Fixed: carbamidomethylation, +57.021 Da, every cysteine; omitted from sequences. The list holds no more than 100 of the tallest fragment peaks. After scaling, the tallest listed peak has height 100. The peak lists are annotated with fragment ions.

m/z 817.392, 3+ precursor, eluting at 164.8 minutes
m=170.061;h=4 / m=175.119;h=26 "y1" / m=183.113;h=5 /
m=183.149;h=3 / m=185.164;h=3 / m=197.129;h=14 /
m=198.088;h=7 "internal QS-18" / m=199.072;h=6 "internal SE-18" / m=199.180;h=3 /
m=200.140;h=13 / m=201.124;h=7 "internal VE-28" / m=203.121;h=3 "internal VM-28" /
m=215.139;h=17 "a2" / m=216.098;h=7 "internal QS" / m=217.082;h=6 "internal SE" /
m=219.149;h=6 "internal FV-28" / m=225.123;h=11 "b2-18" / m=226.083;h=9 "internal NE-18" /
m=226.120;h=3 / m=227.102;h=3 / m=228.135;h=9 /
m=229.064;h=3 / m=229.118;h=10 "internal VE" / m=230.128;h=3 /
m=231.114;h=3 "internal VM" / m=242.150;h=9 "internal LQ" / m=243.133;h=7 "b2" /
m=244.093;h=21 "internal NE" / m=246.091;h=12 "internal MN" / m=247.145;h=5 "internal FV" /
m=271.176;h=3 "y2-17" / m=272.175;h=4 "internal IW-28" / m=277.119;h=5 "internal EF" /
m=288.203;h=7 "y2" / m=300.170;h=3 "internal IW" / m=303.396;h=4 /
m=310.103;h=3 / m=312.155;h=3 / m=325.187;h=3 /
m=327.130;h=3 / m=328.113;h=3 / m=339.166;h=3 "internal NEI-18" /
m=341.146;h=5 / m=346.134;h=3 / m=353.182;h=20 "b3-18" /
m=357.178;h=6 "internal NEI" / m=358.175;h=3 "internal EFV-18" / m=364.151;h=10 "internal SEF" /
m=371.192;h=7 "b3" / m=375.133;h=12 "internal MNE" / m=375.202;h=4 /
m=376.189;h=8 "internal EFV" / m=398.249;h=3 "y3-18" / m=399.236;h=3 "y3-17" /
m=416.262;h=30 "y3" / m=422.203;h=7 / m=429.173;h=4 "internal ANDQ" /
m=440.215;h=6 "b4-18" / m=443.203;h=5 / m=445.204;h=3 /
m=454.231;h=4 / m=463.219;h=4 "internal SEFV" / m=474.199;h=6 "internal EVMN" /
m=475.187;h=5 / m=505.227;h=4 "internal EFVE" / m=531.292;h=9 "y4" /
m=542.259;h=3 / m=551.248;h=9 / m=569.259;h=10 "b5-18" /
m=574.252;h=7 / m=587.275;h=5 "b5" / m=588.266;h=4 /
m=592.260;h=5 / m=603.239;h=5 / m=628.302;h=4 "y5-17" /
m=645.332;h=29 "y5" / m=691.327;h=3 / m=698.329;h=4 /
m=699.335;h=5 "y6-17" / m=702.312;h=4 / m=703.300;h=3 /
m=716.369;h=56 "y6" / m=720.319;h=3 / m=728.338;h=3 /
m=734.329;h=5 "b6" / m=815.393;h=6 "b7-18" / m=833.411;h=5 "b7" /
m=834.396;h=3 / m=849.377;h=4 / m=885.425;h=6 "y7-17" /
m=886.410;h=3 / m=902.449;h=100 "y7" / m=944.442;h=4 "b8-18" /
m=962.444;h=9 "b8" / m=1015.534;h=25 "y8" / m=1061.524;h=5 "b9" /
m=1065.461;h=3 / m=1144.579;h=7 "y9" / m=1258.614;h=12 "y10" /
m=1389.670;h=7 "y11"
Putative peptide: ELQSEFVEVMNEIWANDQIR
Match probability: 0.99
Molecular formula: C107H164N28O36S
Bonds covered: 17 of 19
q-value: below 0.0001
Measured neutral mass: 2449.154 Da
Residues the ladder does not order: E1-L2, S4-E5

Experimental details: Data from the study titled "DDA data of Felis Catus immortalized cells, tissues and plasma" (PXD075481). The sample is from Felis catus. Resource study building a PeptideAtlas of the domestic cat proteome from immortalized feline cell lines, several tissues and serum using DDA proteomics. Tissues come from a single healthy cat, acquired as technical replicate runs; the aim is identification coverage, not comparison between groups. Experimental condition: material: brain tissue; health: healthy. Protease for the digest: trypsin. MS2 spectra: HCD, acquired on Q Exactive HF.